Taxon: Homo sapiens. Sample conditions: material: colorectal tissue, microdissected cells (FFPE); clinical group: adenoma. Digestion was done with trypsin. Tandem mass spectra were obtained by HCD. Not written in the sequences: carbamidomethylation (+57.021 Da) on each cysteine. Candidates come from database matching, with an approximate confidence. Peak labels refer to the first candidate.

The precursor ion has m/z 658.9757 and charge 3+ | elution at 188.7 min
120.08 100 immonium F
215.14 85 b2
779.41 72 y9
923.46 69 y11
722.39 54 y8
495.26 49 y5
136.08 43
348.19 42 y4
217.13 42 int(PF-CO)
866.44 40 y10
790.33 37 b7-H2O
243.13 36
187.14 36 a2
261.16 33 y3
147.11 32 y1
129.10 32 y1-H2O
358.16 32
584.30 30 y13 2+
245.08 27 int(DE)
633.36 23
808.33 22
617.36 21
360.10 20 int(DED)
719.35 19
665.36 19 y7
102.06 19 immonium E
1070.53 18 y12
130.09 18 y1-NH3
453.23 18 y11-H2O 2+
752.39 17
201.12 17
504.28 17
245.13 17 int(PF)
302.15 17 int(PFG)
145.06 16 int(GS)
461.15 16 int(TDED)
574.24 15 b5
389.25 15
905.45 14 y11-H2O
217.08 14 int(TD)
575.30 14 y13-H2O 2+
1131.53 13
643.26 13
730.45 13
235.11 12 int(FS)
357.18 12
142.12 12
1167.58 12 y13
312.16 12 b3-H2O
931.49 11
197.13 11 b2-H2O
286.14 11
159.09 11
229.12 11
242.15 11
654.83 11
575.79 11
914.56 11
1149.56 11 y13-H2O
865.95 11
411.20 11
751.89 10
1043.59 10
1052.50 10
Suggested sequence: LTDEDFSPFGSGGGLFSGGK
ID confidence: firm, 99%
Close rivals: nothing close
Chemical formula: C88H127N21O31
Calculated mass: 1973.9007 Da
Precursor mass error: +2.3 ppm
Intensity explained: 70%
Precursor neutral mass: 1973.905 Da